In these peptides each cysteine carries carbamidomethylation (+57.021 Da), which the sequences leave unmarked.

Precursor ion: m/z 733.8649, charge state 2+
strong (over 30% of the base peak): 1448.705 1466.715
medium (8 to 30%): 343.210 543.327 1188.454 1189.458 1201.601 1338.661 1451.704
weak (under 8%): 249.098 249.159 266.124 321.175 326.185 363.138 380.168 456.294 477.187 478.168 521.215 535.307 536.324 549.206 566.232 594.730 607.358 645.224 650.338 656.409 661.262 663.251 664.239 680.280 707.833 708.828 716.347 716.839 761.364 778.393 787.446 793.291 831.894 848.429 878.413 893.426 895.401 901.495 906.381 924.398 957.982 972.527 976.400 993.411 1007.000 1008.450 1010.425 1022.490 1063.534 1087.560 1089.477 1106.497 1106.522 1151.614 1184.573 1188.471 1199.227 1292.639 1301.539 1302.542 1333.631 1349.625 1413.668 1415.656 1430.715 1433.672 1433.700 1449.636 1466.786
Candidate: QHNDANMISIPAR 0.99
Mods: none
Precursor error: +3.9 ppm
Share of listed intensity explained: 41%
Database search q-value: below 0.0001
Observed mass: 1465.715 Da
Interpreted peaks:
- 1466.715: p
- 543.327: y5
- 1338.661: y12
- 1201.601: y11
- 343.210: y3
- 972.527: y9
- 663.251: b6-NH3
- 1087.560: y10
- 901.495: y8
- 787.446: y7
- 478.168: b4-NH3
- 656.409: y6
- 549.206: b5-NH3
- 906.381: b8-H2O
- 456.294: y4
- 1106.497: b10-H2O
- 363.138: b3-NH3
- 477.187: b4-H2O
- 566.232: b5
- 993.411: b9-H2O
- 924.398: b8
- 249.098: b2-NH3
- 266.124: b2
- 1184.573: y11-NH3
- 680.280: b6
- 326.185: y3-NH3
- 380.168: b3

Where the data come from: Species: Chryseobacterium nematophagum. The study asks how Rhs toxin complexes (RtnA, RtnB, RtnC) of Chryseobacterium nematophagum are secreted and whether secretion depends on the type IX secretion system. Culture supernatant proteins (secretomes) from wild type and a T9SS mutant were compared by label-free proteomics, three replicates each. Conditions of this sample: material: culture supernatant (secreted proteins); time: overnight culture; extract: TCA precipitation. The digestion used trypsin. Spectra were acquired on timsTOF HT.